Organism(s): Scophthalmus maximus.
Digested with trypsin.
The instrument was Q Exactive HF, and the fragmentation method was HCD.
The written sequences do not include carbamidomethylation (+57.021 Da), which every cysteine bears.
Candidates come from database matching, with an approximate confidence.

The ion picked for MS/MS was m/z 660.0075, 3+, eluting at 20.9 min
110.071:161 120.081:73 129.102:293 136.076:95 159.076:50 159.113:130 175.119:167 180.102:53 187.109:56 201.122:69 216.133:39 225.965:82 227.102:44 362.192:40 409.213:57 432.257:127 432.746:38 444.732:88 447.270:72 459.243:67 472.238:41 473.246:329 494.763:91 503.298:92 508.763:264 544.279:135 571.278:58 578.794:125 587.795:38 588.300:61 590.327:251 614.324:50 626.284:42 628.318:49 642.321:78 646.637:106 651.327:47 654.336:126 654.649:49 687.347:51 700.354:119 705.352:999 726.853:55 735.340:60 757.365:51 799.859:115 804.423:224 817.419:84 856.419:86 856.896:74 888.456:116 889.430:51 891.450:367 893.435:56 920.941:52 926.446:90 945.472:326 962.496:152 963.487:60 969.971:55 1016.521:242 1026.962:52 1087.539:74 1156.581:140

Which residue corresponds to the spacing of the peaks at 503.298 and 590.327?
Gap 87.029: serine (S), residue mass 87.032.

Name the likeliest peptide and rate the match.
PLVHPDSAAGAASVDSASAVR (very strong)

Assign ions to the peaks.
y(7) (705.352) | y(9) (891.450) | b(10)^2 (473.246) | b(10) (945.472) | b(11)^2 (508.763) | y(6) (590.327) | b(11) (1016.521) | y(8) (804.423) | y(1) (175.119) | imm. H (110.071) | y(10) (962.496) | b(13)-H2O (1156.581) | b(12)^2 (544.279) | int(SV-CO) (159.113) | y(4) (432.257) | p-NH3^3 (654.336) | b(13)-H2O^2 (578.794) | b(9) (888.456) | y(5) (503.298) | b(9)^2 (444.732) | b(8) (817.419) | b(12) (1087.539) | b(4) (447.270) | b(8)^2 (409.213) | int(SV) (187.109) | b(20)-H2O^2 (893.435) | y(7)-H2O (687.347) | y(17)-H2O^2 (757.365) | int(SA) (159.076) | b(14)-H2O^2 (628.318) | y(15)-H2O^2 (651.327) | b(13)^2 (587.795)

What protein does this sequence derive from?
Carnitine O-palmitoyltransferase 2, mitochondrial (F2P81_006041, A0A6A4TCB8), residues 501 to 521; the same sequence is also encoded elsewhere (other genes: 1).

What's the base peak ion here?
The peak at m/z 705.352 is assigned to y(7), which represents the last 7 residues (DSASAVR), charge 1+.